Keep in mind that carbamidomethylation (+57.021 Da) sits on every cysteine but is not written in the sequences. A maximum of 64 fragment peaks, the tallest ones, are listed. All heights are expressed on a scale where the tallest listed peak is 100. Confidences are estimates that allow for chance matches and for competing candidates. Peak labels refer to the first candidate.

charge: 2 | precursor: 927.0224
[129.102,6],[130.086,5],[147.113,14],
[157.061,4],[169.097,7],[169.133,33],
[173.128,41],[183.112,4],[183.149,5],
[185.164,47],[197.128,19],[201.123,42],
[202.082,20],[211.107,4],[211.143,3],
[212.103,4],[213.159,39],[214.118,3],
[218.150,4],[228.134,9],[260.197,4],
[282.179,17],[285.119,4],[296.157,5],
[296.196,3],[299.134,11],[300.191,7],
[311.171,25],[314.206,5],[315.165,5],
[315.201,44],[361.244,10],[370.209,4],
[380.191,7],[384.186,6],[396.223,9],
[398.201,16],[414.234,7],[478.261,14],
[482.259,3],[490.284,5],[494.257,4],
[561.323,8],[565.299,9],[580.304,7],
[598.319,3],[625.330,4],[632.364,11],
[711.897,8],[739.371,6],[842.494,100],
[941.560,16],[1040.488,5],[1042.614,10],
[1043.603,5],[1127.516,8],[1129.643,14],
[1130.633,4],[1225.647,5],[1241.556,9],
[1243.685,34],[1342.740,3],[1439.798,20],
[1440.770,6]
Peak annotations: y(1) 147.113, y(2) 260.197, y(3) 361.244, y(4) 490.284, y(5) 561.323, y(6) 632.364, y(8) 842.494, y(9) 941.560, y(10) 1042.614, y(11) 1129.643, y(12) 1243.685, y(13) 1342.740, y(14) 1439.798, b(2) 213.159, b(3) 300.191, b(4) 414.234, y(1)-H2O 129.102, y(1)-NH3 130.086, y(14)-NH3++ 711.897, b(3)-H2O 282.179, b(4)-H2O 396.223, b(5)-NH3 494.257, a(2) 185.164, internal PV-CO 169.133, internal IS-CO 173.128, internal IS-H2O 183.112, internal PI-CO 183.149, internal PV 197.128, internal IS 201.123, internal SN 202.082, internal PI 211.143, internal NP 212.103, internal VN 214.118, internal SNP 299.134, internal NPV 311.171, internal ISN 315.165, internal SNPV 398.201, internal PIAAE 482.259, internal PVNSTV 598.319
Matches:
* VISNPVNSTVPIAAETLK (prob. 0.99)
Modifications: none; Precursor mass error: -0.2 ppm; Share of listed intensity explained: 77%; Cleavages seen: 15 of 17; From protein: Malate dehydrogenase (DASC09_022370, A0AAV5QK26); Location: 121-138; Neutral mass: 1852.030 Da

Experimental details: The sample comes from Saccharomycopsis capsularis. The study asks whether the conserved tRNA-Leu(CAG) gene in Saccharomycopsis yeasts, which translate CUG as serine, contributes to translation, particularly during sporulation. This dataset covers a tRNA-Leu(CAG) deletion strain of S. capsularis grown under sporulation conditions, analysed by shotgun proteomics to check how CUG codons are translated. The proteins had been digested by trypsin. Which instrument? Q Exactive. Fragment peaks have been charge-reduced to 1+ wherever their charge could be determined.